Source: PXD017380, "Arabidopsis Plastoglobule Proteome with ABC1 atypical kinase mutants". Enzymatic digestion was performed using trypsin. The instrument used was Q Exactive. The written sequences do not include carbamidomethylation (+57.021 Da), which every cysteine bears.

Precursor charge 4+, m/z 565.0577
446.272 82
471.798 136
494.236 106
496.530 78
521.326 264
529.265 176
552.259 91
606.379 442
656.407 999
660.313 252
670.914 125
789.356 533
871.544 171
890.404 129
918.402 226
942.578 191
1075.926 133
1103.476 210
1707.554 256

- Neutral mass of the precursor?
  By the relation M = (m/z − 1.00728) × 4, M is 2256.202 Da.

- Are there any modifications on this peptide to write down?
  No modifications to list.

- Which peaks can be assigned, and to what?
  656.407 (y6), 871.544 (y8 +SK), 942.578 (y9 +A), 471.798 (y9++), 521.326 (y10++ +V), 606.379 (y12++ +GL), 529.265 (b5), 660.313 (b6 +M), 789.356 (b7 +E), 918.402 (b8 +E), 1103.476 (b10 +QG), 890.404 (a8)

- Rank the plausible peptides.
  - AARETMEEQGLVASKPVAITR | secure

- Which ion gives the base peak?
  You are looking at y6 at m/z 656.407, which corresponds to the last 6 residues (PVAITR), charge 1+.

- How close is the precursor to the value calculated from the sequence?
  m/z (calc) = 565.0547; error = +5.3 ppm.

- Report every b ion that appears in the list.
  b5, b6, b7, b8 and b10.